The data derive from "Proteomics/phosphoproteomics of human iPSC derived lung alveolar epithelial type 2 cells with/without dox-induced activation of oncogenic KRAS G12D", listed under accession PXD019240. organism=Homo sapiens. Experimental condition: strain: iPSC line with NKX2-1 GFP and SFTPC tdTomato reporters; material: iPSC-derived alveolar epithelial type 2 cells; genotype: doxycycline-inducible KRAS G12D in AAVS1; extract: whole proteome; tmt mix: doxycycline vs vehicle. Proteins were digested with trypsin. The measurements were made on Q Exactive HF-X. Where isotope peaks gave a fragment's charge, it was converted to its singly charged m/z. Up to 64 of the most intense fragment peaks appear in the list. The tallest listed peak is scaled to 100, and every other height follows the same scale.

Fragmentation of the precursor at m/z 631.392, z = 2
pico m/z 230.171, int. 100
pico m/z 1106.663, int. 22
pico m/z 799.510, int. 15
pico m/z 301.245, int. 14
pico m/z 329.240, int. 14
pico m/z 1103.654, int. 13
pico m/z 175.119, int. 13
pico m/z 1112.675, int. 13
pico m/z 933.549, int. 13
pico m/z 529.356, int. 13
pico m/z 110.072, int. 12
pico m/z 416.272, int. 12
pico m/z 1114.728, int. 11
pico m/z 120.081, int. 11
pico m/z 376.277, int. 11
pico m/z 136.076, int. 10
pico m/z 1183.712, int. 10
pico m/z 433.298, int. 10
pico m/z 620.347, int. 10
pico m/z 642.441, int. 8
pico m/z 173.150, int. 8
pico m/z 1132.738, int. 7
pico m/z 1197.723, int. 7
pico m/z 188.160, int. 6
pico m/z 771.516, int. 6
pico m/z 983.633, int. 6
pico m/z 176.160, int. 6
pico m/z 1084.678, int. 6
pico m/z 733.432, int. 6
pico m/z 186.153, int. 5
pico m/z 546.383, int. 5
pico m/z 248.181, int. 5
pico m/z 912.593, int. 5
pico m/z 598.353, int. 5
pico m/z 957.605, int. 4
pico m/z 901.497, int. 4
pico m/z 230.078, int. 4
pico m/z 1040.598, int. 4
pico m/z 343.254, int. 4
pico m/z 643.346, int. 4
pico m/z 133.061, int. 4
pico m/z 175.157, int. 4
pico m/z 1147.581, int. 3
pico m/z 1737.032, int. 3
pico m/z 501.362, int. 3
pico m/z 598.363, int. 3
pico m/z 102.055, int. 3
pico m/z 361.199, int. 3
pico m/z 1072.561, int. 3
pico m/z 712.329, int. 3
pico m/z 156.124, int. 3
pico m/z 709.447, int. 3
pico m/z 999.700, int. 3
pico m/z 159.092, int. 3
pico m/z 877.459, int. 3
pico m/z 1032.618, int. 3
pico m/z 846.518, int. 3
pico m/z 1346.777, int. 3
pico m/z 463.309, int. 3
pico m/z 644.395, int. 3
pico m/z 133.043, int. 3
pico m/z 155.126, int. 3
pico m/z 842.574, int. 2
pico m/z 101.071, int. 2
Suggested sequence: [TMT6plex]-VSLIK[TMT6plex]DE (firm, 99%)
Calculated monoisotopic mass: 1260.7695 Da
Bond coverage: 6 of 6
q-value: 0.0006
Protein: Syntaxin-binding protein 3 (STXBP3, O00186)
Taxon: Homo sapiens
Order not fixed by the main ion series: none
Peak identities:
102.055 → imm(E)
230.171 → cleaved tag
301.245 → a1
329.240 → b1
416.272 → b2
501.362 → a3
529.356 → b3
620.347 → y3
642.441 → b4
733.432 → y4
846.518 → y5
933.549 → y6
999.700 → b5
1114.728 → b6